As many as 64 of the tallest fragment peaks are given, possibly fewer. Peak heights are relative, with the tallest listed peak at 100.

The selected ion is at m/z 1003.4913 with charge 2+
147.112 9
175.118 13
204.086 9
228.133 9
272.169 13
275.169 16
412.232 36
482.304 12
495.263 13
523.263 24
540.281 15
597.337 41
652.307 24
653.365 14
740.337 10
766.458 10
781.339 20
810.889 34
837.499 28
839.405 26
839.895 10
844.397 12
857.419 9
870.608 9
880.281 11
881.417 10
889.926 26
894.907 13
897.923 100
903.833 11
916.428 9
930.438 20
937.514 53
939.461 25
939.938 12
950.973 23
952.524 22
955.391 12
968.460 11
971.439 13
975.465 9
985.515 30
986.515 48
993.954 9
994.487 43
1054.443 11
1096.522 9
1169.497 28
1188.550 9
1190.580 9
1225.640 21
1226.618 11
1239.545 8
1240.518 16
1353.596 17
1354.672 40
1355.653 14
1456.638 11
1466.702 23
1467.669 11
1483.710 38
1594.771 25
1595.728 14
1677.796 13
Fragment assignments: {"994.487": "precursor-H2O^2+", "1354.672": "y12", "1483.710": "y13", "412.232": "y4", "810.889": "y14^2+", "837.499": "y8", "1169.497": "b11", "889.926": "y16^2+", "839.405": "y15^2+", "939.461": "y17^2+", "1594.771": "b15", "523.263": "b6", "652.307": "b7", "1466.702": "b14", "952.524": "y9", "1225.640": "y11", "930.438": "b18^2+", "781.339": "b8", "1353.596": "b13", "1240.518": "b12", "275.169": "y3", "540.281": "y5", "653.365": "y6", "495.263": "a6", "894.907": "b17^2+", "1677.796": "y15", "955.391": "b9", "1054.443": "b10", "881.417": "y16-NH3^2+", "766.458": "y7", "228.133": "b3", "857.419": "b16-H2O^2+", "147.112": "y1"}
Proposed peptide: GAVTGHEEC[Propionamide]VDALLQHGAK (0.90)
Precursor mass error: -0.3 ppm
Intensity explained: 55%
Bonds covered: 17 of 18
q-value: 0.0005
Species: Homo sapiens
Precursor neutral mass: 2004.968 Da

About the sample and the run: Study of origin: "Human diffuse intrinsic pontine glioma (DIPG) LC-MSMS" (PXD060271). The sample was obtained from Homo sapiens. Experimental condition: material: cells; extract: anti-Flag immunoprecipitation. Digested with trypsin. Precursors were fragmented using HCD; instrument: Q Exactive HF.